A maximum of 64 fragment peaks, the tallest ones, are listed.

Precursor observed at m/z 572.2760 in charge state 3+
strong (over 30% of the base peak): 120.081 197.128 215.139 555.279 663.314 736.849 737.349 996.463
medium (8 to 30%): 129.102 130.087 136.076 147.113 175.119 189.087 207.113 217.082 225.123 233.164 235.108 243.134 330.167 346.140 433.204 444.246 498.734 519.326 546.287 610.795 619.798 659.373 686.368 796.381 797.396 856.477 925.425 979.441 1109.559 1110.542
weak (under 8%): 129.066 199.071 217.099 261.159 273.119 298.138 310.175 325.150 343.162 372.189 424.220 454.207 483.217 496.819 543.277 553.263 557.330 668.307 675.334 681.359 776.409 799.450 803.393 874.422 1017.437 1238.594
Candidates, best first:
1. ELFSELAEDKENYK [almost certain]
PTMs: none; Chemical formula: C76H115N17O28; Mass error: -2.1 ppm; Intensity explained: 75%; Bonds covered: 12 of 13; Order not shown by the fragments: E1-L2
Fragment annotation: 120.081 (F immonium), 129.102 (y1-H2O), 130.087 (y1-NH3), 136.076 (Y immonium), 147.113 (y1), 189.087 (int SE-CO), 199.071 (int SE-H2O), 207.113 (int FS-CO), 215.139 (a2), 217.082 (int SE), 217.099 (int FS-H2O), 225.123 (b2-H2O), 233.164 (int LF-CO), 235.108 (int FS), 243.134 (b2), 261.159 (int LF), 310.175 (y2), 330.167 (int SEL), 372.189 (b3-H2O), 424.220 (y3), 454.207 (y7-H2O++), 498.734 (y8++), 553.263 (y4), 555.279 (y9++), 610.795 (y10-H2O++), 619.798 (y10++), 663.314 (y11++), 681.359 (y5), 736.849 (y12++), 737.349 (y12++ 13C), 796.381 (y6), 925.425 (y7), 979.441 (y8-NH3), 996.463 (y8), 1109.559 (y9), 1238.594 (y10)

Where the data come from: Source species: Homo sapiens. Sample details: run type: fraction series; strain: Hep3B; material: cells; health: hepatocellular carcinoma; method: Q Exactive, data-dependent LC-MS/MS; fraction: fraction 20. MS/MS fragmentation: HCD.